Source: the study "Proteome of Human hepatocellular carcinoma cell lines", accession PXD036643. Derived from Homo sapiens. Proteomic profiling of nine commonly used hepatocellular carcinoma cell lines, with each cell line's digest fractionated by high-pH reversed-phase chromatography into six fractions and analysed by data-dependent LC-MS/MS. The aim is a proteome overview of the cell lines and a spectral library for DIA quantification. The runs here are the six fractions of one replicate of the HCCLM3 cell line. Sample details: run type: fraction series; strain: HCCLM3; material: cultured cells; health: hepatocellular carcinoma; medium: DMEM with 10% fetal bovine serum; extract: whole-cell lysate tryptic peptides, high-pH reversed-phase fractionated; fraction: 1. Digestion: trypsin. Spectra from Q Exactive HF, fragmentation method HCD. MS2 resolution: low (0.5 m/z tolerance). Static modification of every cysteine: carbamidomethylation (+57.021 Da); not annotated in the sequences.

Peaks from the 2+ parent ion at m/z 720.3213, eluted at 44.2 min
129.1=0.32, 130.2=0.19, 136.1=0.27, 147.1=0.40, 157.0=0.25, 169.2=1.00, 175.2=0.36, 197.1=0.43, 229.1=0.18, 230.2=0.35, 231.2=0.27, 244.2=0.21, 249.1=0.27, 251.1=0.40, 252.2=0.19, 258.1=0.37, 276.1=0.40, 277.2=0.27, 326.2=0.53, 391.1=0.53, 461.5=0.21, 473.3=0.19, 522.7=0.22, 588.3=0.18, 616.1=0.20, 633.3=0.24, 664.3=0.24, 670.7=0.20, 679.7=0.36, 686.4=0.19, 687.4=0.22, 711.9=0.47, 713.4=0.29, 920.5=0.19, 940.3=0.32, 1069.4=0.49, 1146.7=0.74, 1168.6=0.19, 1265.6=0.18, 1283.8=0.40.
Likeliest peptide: SSPVEFECIN[+0.9840]EK (prob. 0.99)
Modifications: deamidation on N10
Formula: C61H94N14O24S
Cleavages seen: 8 of 11
Protein's organism: Homo sapiens
Order not fixed by the main ion series: F6-E7, C8-I9
Fragment ions:
  129.1 y1-H2O
  147.1 y1
  157.0 b2-H2O
  175.2 b2
  244.2 a3
  258.1 y2-H2O
  276.1 y2
  391.1 y3
  633.3 y10²⁺
  664.3 y5
  940.3 y7
  1069.4 y8
  1168.6 y9
  1265.6 y10